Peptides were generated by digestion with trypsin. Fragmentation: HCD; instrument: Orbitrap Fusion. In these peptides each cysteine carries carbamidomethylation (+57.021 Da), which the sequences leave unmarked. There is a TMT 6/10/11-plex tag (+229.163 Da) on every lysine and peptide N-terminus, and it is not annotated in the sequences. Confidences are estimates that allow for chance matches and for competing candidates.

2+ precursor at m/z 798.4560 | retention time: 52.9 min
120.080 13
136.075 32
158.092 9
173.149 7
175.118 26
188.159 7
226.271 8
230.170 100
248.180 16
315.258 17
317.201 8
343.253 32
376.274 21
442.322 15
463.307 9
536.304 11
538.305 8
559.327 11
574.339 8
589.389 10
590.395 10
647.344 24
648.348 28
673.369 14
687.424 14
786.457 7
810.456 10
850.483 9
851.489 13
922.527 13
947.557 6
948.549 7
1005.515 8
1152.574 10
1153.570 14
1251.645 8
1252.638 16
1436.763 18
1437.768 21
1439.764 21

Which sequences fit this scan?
{"SLENIFAESK": "99%"}

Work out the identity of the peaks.
230.170,tag ion
376.274,y1
673.369,b4
120.080,immonium F
559.327,b3
810.456,y5
463.307,y2
574.339,y3-H2O
317.201,b1
786.457,b5